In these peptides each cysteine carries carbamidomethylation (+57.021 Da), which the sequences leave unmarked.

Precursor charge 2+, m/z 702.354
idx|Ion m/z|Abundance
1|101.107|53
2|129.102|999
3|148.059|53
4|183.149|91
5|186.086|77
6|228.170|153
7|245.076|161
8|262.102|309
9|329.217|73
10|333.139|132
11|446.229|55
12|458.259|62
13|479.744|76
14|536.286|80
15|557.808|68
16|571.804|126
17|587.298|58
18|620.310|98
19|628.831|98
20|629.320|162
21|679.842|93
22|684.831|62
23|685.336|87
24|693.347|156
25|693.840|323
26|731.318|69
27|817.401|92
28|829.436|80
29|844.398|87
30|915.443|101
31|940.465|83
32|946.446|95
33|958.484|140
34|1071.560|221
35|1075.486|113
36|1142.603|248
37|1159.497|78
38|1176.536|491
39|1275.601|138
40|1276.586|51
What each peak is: 148.059 (y1 +E), 262.102 (y2 +N), 333.139 (y3 +A), 817.401 (y7), 946.446 (y8 +E), 1075.486 (y9 +E), 1176.536 (y10 +T), 1275.601 (y11 +V), 228.170 (b2 +KV), 329.217 (b3 +T), 458.259 (b4 +E), 587.298 (b5 +E), 829.436 (b7 +NK), 958.484 (b8 +E), 479.744 (b8(2+)), 1071.560 (b9 +L), 536.286 (b9(2+)), 1142.603 (b10 +A), 571.804 (b10(2+)), 628.831 (b11(2+) +N), 245.076 (y2-17), 1159.497 (y10-17), 940.465 (b8-18), 620.310 (b11-17(2+)), 101.107 (a1), 693.347 (prec-18(2+)), 693.840 (prec-17(2+)), 186.086 (AN internal)
Matches: {"KVTEENKELANE": "99%"}
Elemental formula: C58H98N16O24
Bonds covered: 10 of 11
Protein match: Thrombospondin-1 (THBS1, P07996)
Protein positions: 300-311
Species: Homo sapiens

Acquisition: The sample was obtained from Homo sapiens. Peptide fragmentation: HCD.